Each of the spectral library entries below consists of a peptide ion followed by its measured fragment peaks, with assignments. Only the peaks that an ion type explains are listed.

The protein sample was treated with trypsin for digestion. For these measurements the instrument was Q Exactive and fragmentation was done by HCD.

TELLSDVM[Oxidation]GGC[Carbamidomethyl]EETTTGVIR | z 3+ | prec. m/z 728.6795
175.119 206 y1
199.180 75 LL-28 internal
201.123 47 LS internal
203.103 460 a2
205.064 72 M[Oxidation]G internal
213.087 44 b2-18
215.139 93 EL-28 internal
218.059 35 GC[Carbamidomethyl] internal
227.175 58 LL internal
231.098 999 b2
241.082 30 EE-18 internal
243.134 42 EL internal
247.111 31 VM[Oxidation] internal
259.093 42 EE internal
262.086 57 M[Oxidation]GG internal
271.176 50 y2-17
275.081 58 GGC[Carbamidomethyl] internal
288.203 173 y2
290.080 87 C[Carbamidomethyl]E internal
298.140 29 LSD-18 internal
302.135 86 SDV internal
316.150 52 LSD internal
326.171 40 b3-18
344.182 535 b3
362.138 34 DVM[Oxidation] internal
387.271 52 y3
415.219 33 LSDV internal
419.123 40 C[Carbamidomethyl]EE internal
422.116 30 M[Oxidation]GGC[Carbamidomethyl] internal
429.235 45 LLSD internal
429.271 33 a4
444.293 347 y4
449.171 67 SDVM[Oxidation] internal
457.266 86 b4
545.341 363 y5
641.314 35 b6-18
646.388 394 y6
659.325 75 b6
740.382 48 b7-18
747.436 546 y7
758.394 76 b7
858.468 78 y8-18
876.478 375 y8
905.428 35 b8
987.511 82 y9-18
1005.521 254 y9
1165.552 105 y10
1222.576 72 y11
1261.583 61 y12-18
1279.595 267 y12
1362.633 36 y13-64
1426.630 33 y13
Conf.: 0.99